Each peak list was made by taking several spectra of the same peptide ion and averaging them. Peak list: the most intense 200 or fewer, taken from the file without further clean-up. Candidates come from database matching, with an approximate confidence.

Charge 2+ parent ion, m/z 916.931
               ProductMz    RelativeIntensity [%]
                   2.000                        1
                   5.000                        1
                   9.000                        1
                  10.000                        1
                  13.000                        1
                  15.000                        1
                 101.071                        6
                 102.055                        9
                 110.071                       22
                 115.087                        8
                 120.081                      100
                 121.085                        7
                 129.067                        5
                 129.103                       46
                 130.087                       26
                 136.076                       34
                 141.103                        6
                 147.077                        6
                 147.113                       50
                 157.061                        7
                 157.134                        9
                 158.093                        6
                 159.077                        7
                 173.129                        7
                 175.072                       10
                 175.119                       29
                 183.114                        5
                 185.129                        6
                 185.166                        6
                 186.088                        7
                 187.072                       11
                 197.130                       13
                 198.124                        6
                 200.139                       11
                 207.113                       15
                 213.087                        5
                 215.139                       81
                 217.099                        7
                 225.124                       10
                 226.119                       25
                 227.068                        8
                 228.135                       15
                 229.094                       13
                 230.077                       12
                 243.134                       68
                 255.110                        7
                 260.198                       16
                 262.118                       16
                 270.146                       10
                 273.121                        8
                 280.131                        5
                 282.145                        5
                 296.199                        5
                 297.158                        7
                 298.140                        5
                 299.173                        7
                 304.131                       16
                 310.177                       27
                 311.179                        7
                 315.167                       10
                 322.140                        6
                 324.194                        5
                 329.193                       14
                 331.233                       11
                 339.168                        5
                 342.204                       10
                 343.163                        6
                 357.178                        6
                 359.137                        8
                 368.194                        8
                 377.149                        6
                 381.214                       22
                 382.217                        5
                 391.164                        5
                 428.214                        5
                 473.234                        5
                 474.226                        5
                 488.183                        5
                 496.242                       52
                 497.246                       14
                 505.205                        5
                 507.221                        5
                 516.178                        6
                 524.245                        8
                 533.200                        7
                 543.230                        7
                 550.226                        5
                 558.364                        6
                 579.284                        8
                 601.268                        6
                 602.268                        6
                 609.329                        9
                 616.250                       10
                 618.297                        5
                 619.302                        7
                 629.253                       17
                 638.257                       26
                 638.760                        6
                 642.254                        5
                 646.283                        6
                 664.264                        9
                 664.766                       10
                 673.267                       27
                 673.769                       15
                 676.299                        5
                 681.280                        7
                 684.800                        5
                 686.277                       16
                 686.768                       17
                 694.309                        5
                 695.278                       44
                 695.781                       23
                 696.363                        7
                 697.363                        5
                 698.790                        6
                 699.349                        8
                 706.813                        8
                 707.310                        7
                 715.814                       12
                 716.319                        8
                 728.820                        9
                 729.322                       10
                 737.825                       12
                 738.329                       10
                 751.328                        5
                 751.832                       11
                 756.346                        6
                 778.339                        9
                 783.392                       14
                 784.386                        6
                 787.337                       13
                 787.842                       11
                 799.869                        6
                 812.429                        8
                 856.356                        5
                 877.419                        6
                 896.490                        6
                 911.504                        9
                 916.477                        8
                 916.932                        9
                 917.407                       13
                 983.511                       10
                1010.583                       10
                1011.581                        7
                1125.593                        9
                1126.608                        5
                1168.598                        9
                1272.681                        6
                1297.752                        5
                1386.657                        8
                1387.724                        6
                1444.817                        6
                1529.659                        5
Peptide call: SSFNN[Deamidated]IN[Deamidated]ASISSIN[Deamidated]AYK
Certainty: weak
Also possible: SSFN[Deamidated]NIN[Deamidated]ASISSIN[Deamidated]AYK [very weak]; SSFN[Deamidated]N[Deamidated]INASISSIN[Deamidated]AYK [very weak]
Localization is not certain.
Marked peaks (best match):
- immonium F, 120.08
- immonium F M+1, 121.09
- y1-H2O, 129.10
- y1-NH3, 130.09
- immonium Y, 136.08
- a2, 147.08
- y1, 147.11
- b2-H2O, 157.06
- b2, 175.07
- b3-H2O, 304.13
- y2, 310.18
- y2 M+1, 311.18
- b3, 322.14
- NN[Deamidated]I internal, 343.16
- FNN[Deamidated] internal, 377.15
- y3, 381.21
- y3 M+1, 382.22
- y4, 496.24
- y4 M+1, 497.25
- b5-H2O, 533.20
- y5, 609.33
- b6-H2O, 646.28
- y6, 696.36
- y6 M+1, 697.36
- y13(2+), 699.35
- y7, 783.39
- y7 M+1, 784.39
- y8, 896.49
- p(2+), 916.93
- y9, 983.51

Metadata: Sample organism: Escherichia coli. Fragmentation technique: HCD.